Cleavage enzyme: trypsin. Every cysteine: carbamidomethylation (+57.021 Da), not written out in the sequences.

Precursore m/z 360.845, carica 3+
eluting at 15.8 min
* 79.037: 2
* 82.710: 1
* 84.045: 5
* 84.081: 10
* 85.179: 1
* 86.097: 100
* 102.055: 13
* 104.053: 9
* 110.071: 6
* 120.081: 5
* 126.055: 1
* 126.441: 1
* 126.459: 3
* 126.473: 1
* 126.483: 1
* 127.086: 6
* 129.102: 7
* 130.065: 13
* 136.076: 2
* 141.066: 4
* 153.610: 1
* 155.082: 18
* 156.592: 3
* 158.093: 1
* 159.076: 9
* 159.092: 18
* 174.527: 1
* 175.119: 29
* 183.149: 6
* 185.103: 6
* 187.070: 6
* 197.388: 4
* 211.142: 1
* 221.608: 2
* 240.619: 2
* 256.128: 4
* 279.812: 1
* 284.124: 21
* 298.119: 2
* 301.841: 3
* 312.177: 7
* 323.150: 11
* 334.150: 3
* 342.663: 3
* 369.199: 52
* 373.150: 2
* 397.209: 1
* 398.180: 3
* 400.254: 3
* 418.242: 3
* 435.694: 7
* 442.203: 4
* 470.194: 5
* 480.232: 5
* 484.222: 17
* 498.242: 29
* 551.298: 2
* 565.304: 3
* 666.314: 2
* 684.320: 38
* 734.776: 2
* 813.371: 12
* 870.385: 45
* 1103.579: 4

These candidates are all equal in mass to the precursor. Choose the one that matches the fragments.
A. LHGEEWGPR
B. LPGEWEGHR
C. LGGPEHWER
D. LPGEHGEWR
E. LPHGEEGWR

The answer is B, LPGEWEGHR. The number of matched b and y ions is 2 for A, 13 for B, 2 for C, 9 for D and 5 for E.

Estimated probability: 0.99
What each peak is: 86.10 is immonium L/I; 369.20 is y3; 870.39 is y7; 684.32 is y5; 498.24 is y4; 175.12 is y1; 284.12 is int PGE; 155.08 is int PG; 159.09 is immonium W; 484.22 is y8^2+; 102.06 is immonium E; 323.15 is y8^3+; 159.08 is int GE-CO; 312.18 is y2; 435.69 is y7^2+; 110.07 is immonium H; 127.09 is int PG-CO; 187.07 is int GE; 183.15 is a2; 185.10 is y3^2+; 480.23 is y4-H2O; 84.05 is immonium E-H2O; 398.18 is y6-H2O^2+; 342.66 is y5^2+; 334.15 is y5-NH3^2+; 156.59 is y2^2+; 666.31 is y5-H2O; 240.62 is y4-H2O^2+; 373.15 is int GEW; 397.21 is b4; 211.14 is b2; 158.09 is y1-NH3